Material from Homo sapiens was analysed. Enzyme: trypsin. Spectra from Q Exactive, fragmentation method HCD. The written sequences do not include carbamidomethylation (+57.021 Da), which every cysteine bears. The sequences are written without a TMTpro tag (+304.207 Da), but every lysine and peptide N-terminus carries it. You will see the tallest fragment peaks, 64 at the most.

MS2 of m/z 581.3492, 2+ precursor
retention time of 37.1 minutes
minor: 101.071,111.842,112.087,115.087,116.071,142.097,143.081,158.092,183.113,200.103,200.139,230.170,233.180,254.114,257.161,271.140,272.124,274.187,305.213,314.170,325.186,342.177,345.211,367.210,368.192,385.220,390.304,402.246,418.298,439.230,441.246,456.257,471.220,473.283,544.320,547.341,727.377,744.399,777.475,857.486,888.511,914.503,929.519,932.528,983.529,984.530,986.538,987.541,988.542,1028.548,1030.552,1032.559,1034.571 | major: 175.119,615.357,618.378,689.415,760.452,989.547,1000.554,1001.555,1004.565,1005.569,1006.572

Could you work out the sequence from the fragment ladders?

The precursor m/z of 581.3492 at charge 2+ translates to a neutral mass of 1160.684 Da.

Series: y; read from: C-terminus; start: water plus a proton (19.018):
y1 175.119: +156.101 = R
y2 274.187: +99.068 = V
y3 402.246: +128.059 = Q
y4 473.283: +71.037 = A
y5 544.320: +71.037 = A
y6 615.357: +71.037 = A
y7 744.399: +129.042 = E
From the last y ion to the whole peptide (MH+): 417.29 = L/I with the terminal +304.21

b ions, from the N-terminus, starting at a proton (1.007):
b1 418.298: +417.291 = L/I with the terminal +304.21
b2 547.341: +129.043 = E
b3 618.378: +71.037 = A
b4 689.415: +71.037 = A
b5 760.452: +71.037 = A
b6 888.511: +128.059 = Q
Subtract the last b ion from the whole peptide (MH+, less water): 255.17 = perhaps R + V (order unknown)

We match the spectrum to LEAAAQVR, calculated mass 1160.684 Da. Caveat: nothing in these steps tells L from I.

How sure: very high
Ion assignments:
y1 +R: 175.119
y2 +V: 274.187
y3 +Q: 402.246
y4 +A: 473.283
y5 +A: 544.320
y6 +A: 615.357
y7 +E: 744.399
b1 +L: 418.298
b2 +E: 547.341
b3 +A: 618.378
b4 +A: 689.415
b5 +A: 760.452
b6 +Q: 888.511
y1-NH3: 158.092
y2-NH3: 257.161
y3-NH3: 385.220
y4-NH3: 456.257
y7-NH3: 727.377
a1: 390.304
internal EAA-H2O: 254.114
internal AAQ: 271.140
internal EAA: 272.124
internal AAAQ: 342.177
imm(Q): 101.071
imm(R-NH3): 112.087
whole tag: 305.213